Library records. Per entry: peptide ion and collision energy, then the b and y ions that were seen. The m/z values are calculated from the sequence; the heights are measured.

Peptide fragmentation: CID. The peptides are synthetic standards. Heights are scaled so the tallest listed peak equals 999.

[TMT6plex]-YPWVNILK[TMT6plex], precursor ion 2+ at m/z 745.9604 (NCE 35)
[358.747,30] "y4(2+)"
[376.276,120] "y1"
[393.234,430] "b1"
[489.360,170] "y2"
[490.286,50] "b2"
[501.321,20] "y6(2+)"
[549.847,50] "y7(2+)"
[602.444,70] "y3"
[676.366,80] "b3"
[716.487,220] "y4"
[775.434,100] "b4"
[815.555,110] "y5"
[889.477,60] "b5"
[1001.635,50] "y6"
[1002.561,90] "b6"
[1098.687,999] "y7"
[1115.645,70] "b7"

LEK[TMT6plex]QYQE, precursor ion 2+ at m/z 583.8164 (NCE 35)
[243.134,40] "b2"
[276.119,110] "y2"
[364.729,40] "b4(2+)"
[439.182,120] "y3"
[446.260,120] "b5(2+)"
[462.753,40] "y5(2+)"
[510.290,999] "b6(2+)"
[527.274,60] "y6(2+)"
[567.241,150] "y4"
[600.392,150] "b3"
[728.450,280] "b4"
[891.514,500] "b5"
[924.499,80] "y5"
[1019.572,10] "b6"

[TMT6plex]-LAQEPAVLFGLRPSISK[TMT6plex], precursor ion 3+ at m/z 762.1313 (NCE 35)
[343.254,160] "b1"
[376.276,70] "y1"
[414.291,110] "b2"
[458.793,20] "y6(2+)"
[463.308,110] "y2"
[515.335,10] "y7(2+)"
[542.350,160] "b3"
[543.845,50] "y8(2+)"
[576.392,70] "y3"
[617.379,30] "y9(2+)"
[663.424,40] "y4"
[671.393,460] "b4"
[673.922,60] "y10(2+)"
[723.456,50] "y11(2+)"
[807.501,999] "y13(2+)"
[811.485,20] "b13(2+)"
[839.482,110] "b6"
[855.001,40] "b14(2+)"
[872.022,250] "y14(2+)"
[911.543,30] "b15(2+)"
[916.578,20] "y6"
[936.051,270] "y15(2+)"
[938.551,170] "b7"
[955.059,50] "b16(2+)"
[971.570,739] "y16(2+)"
[1029.662,70] "y7"
[1051.635,110] "b8"
[1086.683,30] "y8"
[1198.703,40] "b9"
[1233.752,40] "y9"
[1255.725,30] "b10"
[1346.836,30] "y10"
[1368.809,30] "b11"
[1445.904,10] "y11"
[1613.994,20] "y13"

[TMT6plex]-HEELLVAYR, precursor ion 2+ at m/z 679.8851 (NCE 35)
[338.182,62] "y2"
[367.229,475] "b1"
[369.703,549] "b4(2+)"
[409.219,162] "y3"
[426.245,287] "b5(2+)"
[432.253,50] "y7(2+)"
[475.779,87] "b6(2+)"
[496.272,624] "b2"
[508.288,237] "y4"
[511.298,112] "b7(2+)"
[592.829,162] "b8(2+)"
[621.372,262] "y5"
[625.314,737] "b3"
[734.456,687] "y6"
[738.398,562] "b4"
[851.482,799] "b5"
[863.499,887] "y7"
[950.551,724] "b6"
[992.541,999] "y8"
[1021.588,674] "b7"
[1184.651,337] "b8"

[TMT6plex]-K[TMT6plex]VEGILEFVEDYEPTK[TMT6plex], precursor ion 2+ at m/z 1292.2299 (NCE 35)
[376.276,90] "y1"
[477.323,40] "y2"
[574.376,999] "y3"
[587.428,290] "b1"
[686.497,170] "b2"
[687.924,80] "b8(2+)"
[703.419,100] "y4"
[737.458,30] "b9(2+)"
[799.911,20] "y11(2+)"
[801.979,20] "b10(2+)"
[815.539,330] "b3"
[859.492,130] "b11(2+)"
[866.482,739] "y5"
[872.561,150] "b4"
[941.024,20] "b12(2+)"
[981.509,220] "y6"
[985.645,270] "b5"
[999.019,20] "y15(2+)"
[1005.545,70] "b13(2+)"
[1054.072,20] "b14(2+)"
[1098.729,210] "b6"
[1104.596,10] "b15(2+)"
[1110.552,170] "y7"
[1209.620,110] "y8"
[1227.771,380] "b7"
[1356.688,200] "y9"
[1374.840,190] "b8"
[1473.908,200] "b9"
[1485.731,90] "y10"
[1598.815,120] "y11"
[1602.951,170] "b10"
[1711.899,20] "y12"
[1717.978,619] "b11"
[1768.921,150] "y13"
[1881.041,120] "b12"
[1897.963,40] "y14"
[1997.032,60] "y15"

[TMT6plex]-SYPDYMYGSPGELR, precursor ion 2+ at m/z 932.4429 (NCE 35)
[288.203,80] "y2"
[317.202,160] "b1"
[474.267,20] "y4"
[480.266,320] "b2"
[571.320,140] "y5"
[586.774,10] "y10(2+)"
[644.287,60] "y11(2+)"
[658.352,50] "y6"
[692.345,999] "b4"
[715.373,150] "y7"
[774.345,40] "y13(2+)"
[855.409,110] "b5"
[878.437,110] "y8"
[986.449,130] "b6"
[1009.477,100] "y9"
[1149.512,130] "b7"
[1172.541,899] "y10"
[1206.534,70] "b8"
[1287.567,50] "y11"
[1293.566,170] "b9"
[1384.620,569] "y12"
[1447.640,10] "b11"
[1547.683,100] "y13"
[1576.683,190] "b12"
[1689.767,70] "b13"

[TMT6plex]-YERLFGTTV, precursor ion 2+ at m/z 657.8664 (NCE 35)
[219.134,118] "y2"
[393.234,118] "b1"
[396.234,59] "b4(2+)"
[397.232,29] "y7(2+)"
[469.768,235] "b5(2+)"
[498.279,176] "b6(2+)"
[522.276,441] "b2"
[524.271,59] "y5"
[548.803,441] "b7(2+)"
[599.327,999] "b8(2+)"
[637.356,294] "y6"
[678.377,118] "b3"
[791.461,59] "b4"
[793.457,441] "y7"
[922.499,411] "y8"
[938.530,88] "b5"
[995.551,88] "b6"
[1096.599,118] "b7"

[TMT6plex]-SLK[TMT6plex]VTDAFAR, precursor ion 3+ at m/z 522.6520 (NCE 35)
[175.119,100] "y1"
[246.156,20] "y2"
[317.202,20] "b1"
[393.224,20] "y3"
[394.276,90] "b3(2+)"
[430.286,50] "b2"
[443.810,100] "b4(2+)"
[464.262,679] "y4"
[494.334,60] "b5(2+)"
[551.847,999] "b6(2+)"
[568.835,50] "y8(2+)"
[579.289,20] "y5"
[587.366,300] "b7(2+)"
[625.377,70] "y9(2+)"
[660.900,330] "b8(2+)"
[680.336,40] "y6"
[696.419,400] "b9(2+)"
[779.405,20] "y7"
[886.613,20] "b4"

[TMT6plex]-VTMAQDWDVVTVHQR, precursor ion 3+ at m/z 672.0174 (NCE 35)
[220.622,30] "y3(2+)"
[303.178,160] "y2"
[320.680,60] "y5(2+)"
[329.239,60] "b1"
[370.214,110] "y6(2+)"
[419.748,200] "y7(2+)"
[430.286,90] "b2"
[440.236,519] "y3"
[477.262,60] "y8(2+)"
[539.305,310] "y4"
[561.327,390] "b3"
[570.301,270] "y9(2+)"
[627.815,80] "y10(2+)"
[632.364,340] "b4"
[640.353,999] "y5"
[691.844,10] "y11(2+)"
[739.421,929] "y6"
[760.422,470] "b5"
[838.489,300] "y7"
[843.407,60] "y14(2+)"
[856.437,180] "b13(2+)"
[875.449,879] "b6"
[953.516,400] "y8"
[1061.529,100] "b7"
[1139.596,60] "y9"
[1176.556,400] "b8"
[1254.623,40] "y10"
[1275.624,110] "b9"
[1374.693,20] "b10"

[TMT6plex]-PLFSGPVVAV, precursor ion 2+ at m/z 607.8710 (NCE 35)
[189.123,200] "y2"
[288.192,250] "y3"
[440.307,400] "b2"
[484.313,600] "y5"
[541.334,150] "y6"
[587.375,750] "b3"
[628.366,250] "y7"
[674.407,100] "b4"
[731.429,100] "b5"
[775.435,50] "y8"
[927.550,999] "b7"
[1026.619,800] "b8"
[1097.656,50] "b9"

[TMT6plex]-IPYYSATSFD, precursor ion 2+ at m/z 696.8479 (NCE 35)
[281.113,421] "y2"
[343.254,894] "b1"
[368.145,158] "y3"
[469.193,315] "y4"
[540.230,210] "y5"
[603.370,631] "b3"
[627.262,421] "y6"
[766.434,368] "b4"
[790.325,315] "y7"
[853.466,210] "b5"
[924.503,368] "b6"
[1025.551,315] "b7"
[1050.442,999] "y9"
[1112.583,736] "b8"